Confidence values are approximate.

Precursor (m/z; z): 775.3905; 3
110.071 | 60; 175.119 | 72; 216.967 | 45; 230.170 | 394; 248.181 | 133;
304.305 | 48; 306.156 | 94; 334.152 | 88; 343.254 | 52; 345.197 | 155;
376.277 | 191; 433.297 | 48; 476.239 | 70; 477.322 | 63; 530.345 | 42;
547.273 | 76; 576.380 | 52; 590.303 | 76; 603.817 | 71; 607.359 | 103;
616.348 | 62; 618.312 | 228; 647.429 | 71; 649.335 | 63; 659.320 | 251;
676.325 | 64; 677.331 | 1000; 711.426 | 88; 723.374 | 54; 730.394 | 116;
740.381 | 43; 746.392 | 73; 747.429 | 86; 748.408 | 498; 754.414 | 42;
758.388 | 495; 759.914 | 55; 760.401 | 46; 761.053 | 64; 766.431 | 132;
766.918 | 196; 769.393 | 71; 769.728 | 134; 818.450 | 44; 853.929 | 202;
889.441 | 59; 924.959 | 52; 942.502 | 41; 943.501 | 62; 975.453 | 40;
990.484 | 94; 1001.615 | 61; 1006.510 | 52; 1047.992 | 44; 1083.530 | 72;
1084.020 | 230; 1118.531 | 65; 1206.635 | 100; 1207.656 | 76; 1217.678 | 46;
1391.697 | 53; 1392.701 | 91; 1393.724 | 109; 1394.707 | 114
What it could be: unidentified
Precursor neutral mass: 2323.150 Da

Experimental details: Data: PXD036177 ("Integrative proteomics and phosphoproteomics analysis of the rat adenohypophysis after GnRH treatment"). The sample comes from Rattus norvegicus. Conditions of this sample: material: adenohypophysis; multiplexed conditions: negative control and GnRH (gonadorelin) treated. Proteolytic enzyme: trypsin. Mass spectrometer: Q Exactive HF. Fragmentation method: HCD.